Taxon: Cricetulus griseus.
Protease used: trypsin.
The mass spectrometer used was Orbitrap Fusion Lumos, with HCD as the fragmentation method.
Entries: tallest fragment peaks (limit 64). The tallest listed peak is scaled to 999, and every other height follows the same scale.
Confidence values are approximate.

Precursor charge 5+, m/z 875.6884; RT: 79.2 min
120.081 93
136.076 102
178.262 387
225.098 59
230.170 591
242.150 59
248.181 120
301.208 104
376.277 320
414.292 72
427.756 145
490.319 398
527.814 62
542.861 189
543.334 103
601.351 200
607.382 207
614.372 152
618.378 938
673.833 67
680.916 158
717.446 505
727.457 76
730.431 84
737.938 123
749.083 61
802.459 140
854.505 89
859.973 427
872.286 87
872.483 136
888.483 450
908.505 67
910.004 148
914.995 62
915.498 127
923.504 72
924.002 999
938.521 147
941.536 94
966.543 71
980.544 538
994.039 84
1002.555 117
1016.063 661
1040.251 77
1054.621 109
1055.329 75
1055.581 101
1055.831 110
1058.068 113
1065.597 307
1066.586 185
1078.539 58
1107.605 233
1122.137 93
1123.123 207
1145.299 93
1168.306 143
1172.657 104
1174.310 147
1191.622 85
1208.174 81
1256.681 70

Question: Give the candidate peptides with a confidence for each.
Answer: [+229.1629]-AIEALK[+229.1629]EFNEDGALAVLQQFK[+229.1629]DSDLSHVQNK[+229.1629] 99%

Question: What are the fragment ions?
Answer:
924.002 → b13^2+
618.378 → y3
1016.063 → b15^2+
230.170 → whole tag
980.544 → b14^2+
717.446 → y4
888.483 → b12^2+
859.973 → b11^2+
490.319 → y2
376.277 → y1
1065.597 → b16^2+
1107.605 → b24^3+
607.382 → b7^2+
1123.123 → y15^2+
601.351 → y3-NH3
542.861 → b6^2+
1066.586 → y14^2+
680.916 → b8^2+
614.372 → b4
938.521 → y12^2+
1174.310 → b26^3+
427.756 → y5^2+
802.459 → b10^2+
872.483 → precursor-NH3^5+ iso1
915.498 → b13-H2O^2+ iso1
737.938 → b9^2+
1002.555 → y13^2+
1058.068 → y14-NH3^2+
1054.621 → y7
1172.657 → y16^2+
301.208 → b1
543.334 → b3
941.536 → y6
1145.299 → b25^3+
1122.137 → b17^2+
120.081 → imm(F)
854.505 → y5
872.286 → precursor-NH3^5+
994.039 → y13-NH3^2+
1208.174 → y17^2+
1040.251 → b22^3+
727.457 → b5
414.292 → b2
1256.681 → y9
914.995 → b13-H2O^2+
527.814 → y7^2+
749.083 → y15^3+
242.150 → internal-LQ
225.098 → internal-SH

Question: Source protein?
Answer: Heterogeneous nuclear ribonucleoprotein Q (H671_4g13231, A0A061I7Q1), residues 67 to 97; it is shared, with other genes numbering 1.